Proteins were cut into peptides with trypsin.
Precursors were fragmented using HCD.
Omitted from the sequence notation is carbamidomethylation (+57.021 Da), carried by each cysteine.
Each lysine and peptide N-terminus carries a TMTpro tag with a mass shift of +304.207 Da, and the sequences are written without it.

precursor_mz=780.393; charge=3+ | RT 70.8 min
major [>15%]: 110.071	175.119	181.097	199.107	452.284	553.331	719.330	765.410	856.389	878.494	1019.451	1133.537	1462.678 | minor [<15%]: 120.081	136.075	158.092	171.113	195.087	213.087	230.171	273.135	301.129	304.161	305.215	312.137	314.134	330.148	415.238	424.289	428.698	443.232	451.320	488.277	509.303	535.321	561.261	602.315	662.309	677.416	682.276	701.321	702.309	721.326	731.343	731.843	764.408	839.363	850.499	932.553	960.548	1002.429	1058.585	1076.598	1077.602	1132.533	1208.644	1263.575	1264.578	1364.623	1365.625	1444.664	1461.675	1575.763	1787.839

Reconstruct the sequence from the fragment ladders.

The uncharged mass of the precursor at m/z 780.393 (3+) is 2338.157 Da.

The y series is read from the C-terminus and starts from water plus a proton (19.018):
y1 175.119: +156.101 = R
y2 304.161: +129.042 = E
y4 561.261: +257.100 = a gap that may be A + W, or C(+57.02) + P, or E + Q (this step gives no order)
y5 662.309: +101.048 = T
y6 719.330: +57.021 = G
y7 856.389: +137.059 = H
y8 1019.451: +163.062 = Y
y9 1132.533: +113.082 = L/I
y10 1263.575: +131.042 = M
y11 1364.623: +101.048 = T
y12 1461.675: +97.052 = P
Gap from the last y ion to MH+: 877.49 = an unassigned stretch

b series, read from the N-terminus, starting from a proton (1.007):
b1 452.284: +451.277 = F with the terminal +304.21
b2 553.331: +101.047 = T
b4 765.410: +212.079 = a gap that may be D + P (this step gives no order)
b5 878.494: +113.084 = L/I
b7 1076.598: +198.104 = a gap that may be P + T (this step gives no order)

Putting the steps together: FT[212.079 Da]LPTMLYHGT[257.100 Da]ER. This is not a full sequence. L stands for leucine or isoleucine, which have the same mass.

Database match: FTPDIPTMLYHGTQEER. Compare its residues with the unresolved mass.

212.079: PD, 212.080 by calculation
257.100: QE, 257.101 by calculation
Total: 2338.159 Da calculated, 2338.157 Da from the precursor.

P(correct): 99%
Matched peaks:
| m/z | ion |
|---|---|
| 765.410 | b4 |
| 878.494 | b5 |
| 719.330 | y6 |
| 856.389 | y7 |
| 553.331 | b2 |
| 110.071 | immonium H |
| 1019.451 | y8 |
| 181.097 | int(TP-H2O) |
| 452.284 | b1 |
| 199.107 | int(TP) |
| 175.119 | y1 |
| 1133.537 | y9+i |
| 213.087 | int(PD) |
| 1461.675 | y12 |
| 304.161 | y2 |
| 1132.533 | y9 |
| 171.113 | int(TP-CO) |
| 428.698 | y7(2+) |
| 136.075 | immonium Y |
| 1264.578 | y10+i |
| 312.137 | int(PTM-H2O) |
| 330.148 | int(PTM) |
| 850.499 | a5 |
| 662.309 | y5 |
| 1263.575 | y10 |
| 1364.623 | y11 |
| 301.129 | int(YH) |
| 731.843 | y12(2+)+i |
| 1077.602 | b7+i |
| 1076.598 | b7 |
| 305.215 | cleaved tag |
| 195.087 | int(HG) |
| 1058.585 | b7-H2O |
| 839.363 | y7-NH3 |
| 314.134 | int(TPD) |
| 120.081 | immonium F |
| 443.232 | int(IPTM) |
| 424.289 | a1 |
| 535.321 | b2-H2O |
| 731.343 | y12(2+) |
| 1002.429 | y8-NH3 |
| 273.135 | int(YH-CO) |
| 702.309 | y6-NH3 |
| 158.092 | y1-NH3 |
| 701.321 | y6-H2O |
| 561.261 | y4 |